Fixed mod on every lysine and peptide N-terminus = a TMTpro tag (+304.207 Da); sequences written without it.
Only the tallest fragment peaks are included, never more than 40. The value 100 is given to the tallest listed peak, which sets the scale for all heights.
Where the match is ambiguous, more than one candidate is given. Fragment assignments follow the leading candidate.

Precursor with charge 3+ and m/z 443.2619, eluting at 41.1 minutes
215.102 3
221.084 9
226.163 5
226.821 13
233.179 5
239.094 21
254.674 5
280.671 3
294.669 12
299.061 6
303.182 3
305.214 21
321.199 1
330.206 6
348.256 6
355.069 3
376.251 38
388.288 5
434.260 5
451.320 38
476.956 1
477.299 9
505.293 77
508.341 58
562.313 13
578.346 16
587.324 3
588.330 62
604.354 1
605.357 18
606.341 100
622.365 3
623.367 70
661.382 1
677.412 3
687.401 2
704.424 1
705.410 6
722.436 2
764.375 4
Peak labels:
451.320	y1 +K
226.163	y1^2+
508.341	y2 +G
254.674	y2^2+
623.367	y3 +D
722.436	y4 +V
376.251	b1 +A
505.293	b2 +E
606.341	b3 +T
705.410	b4 +V
605.357	y3-18
303.182	y3-18^2+
704.424	y4-18
588.330	b3-18
687.401	b4-18
348.256	a1
477.299	a2
578.346	a3
677.412	a4
215.102	int. VD
305.214	cleaved tag
Ranked matches:
  AETVDGK (confidence 99%)
PTMs: only the fixed ones
Molecular formula: C45[13C]14H100N10[15N]4O19
Theoretical neutral mass: 1326.7640 Da
Cleavages seen: 6 of 6
Observed mass: 1326.764 Da

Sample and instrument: Enzyme used for proteolysis: trypsin. Instrument for these spectra: Orbitrap Fusion Lumos.